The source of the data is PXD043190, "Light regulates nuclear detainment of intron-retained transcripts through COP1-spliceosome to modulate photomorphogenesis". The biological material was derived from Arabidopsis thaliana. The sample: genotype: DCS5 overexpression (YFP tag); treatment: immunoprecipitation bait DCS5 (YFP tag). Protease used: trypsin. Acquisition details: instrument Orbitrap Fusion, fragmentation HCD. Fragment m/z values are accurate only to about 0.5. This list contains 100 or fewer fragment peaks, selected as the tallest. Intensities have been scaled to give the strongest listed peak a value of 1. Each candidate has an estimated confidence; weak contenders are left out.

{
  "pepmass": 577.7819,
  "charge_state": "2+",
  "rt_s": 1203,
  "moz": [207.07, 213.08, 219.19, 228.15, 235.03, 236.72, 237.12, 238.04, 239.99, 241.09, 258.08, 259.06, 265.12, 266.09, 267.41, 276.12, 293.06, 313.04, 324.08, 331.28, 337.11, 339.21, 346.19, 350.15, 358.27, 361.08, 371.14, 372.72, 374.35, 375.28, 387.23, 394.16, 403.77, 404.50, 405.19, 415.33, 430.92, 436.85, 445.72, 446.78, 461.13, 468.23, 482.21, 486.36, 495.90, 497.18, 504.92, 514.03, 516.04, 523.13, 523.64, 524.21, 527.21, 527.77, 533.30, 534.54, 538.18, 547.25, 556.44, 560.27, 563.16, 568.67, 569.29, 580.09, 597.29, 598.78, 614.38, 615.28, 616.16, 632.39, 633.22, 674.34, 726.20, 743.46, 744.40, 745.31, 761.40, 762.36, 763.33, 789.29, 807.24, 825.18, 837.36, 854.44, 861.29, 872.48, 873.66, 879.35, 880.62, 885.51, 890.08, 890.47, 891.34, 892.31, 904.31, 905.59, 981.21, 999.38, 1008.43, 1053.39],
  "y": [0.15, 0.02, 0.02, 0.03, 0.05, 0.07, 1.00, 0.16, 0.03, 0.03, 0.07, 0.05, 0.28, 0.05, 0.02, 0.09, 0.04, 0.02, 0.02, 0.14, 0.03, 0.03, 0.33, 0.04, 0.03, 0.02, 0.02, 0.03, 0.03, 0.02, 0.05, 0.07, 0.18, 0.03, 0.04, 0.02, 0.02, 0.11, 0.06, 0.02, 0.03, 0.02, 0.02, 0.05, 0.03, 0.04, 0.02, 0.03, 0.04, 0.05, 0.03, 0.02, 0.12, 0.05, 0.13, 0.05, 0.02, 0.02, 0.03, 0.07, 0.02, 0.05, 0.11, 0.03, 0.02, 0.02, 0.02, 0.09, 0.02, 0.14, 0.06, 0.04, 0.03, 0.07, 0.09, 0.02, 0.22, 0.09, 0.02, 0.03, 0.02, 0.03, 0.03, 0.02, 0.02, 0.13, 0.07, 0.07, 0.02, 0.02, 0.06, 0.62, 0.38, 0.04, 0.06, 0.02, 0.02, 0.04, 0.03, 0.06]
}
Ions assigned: 276.12 y2+, 405.19 y3+, 533.30 y4+, 632.39 y5+, 761.40 y6+, 890.47 y7+, 527.21 y8++, 265.12 b2+, 394.16 b3+, 523.13 b4+, 879.35 b7+, 1008.43 b8+, 387.23 y3-H2O+, 614.38 y5-H2O+, 615.28 y5-NH3+, 743.46 y6-H2O+, 744.40 y6-NH3+, 872.48 y7-H2O+, 436.85 y7-H2O++, 237.12 a2+, 616.16 y5-NH3+ 13C, 633.22 y5+ 13C, 745.31 y6-NH3+ 13C, 762.36 y6+ 13C, 873.66 y7-H2O+ 13C, 891.34 y7+ 13C
Proposed peptides: {"TYEEVKEEK": "almost certain, 99%"}
Mods: none; Molecular formula: C50H79N11O20; Precursor error: -0.9 ppm; Intensity explained: 56%; Neutral mass: 1153.549 Da; Order not shown by the fragments: none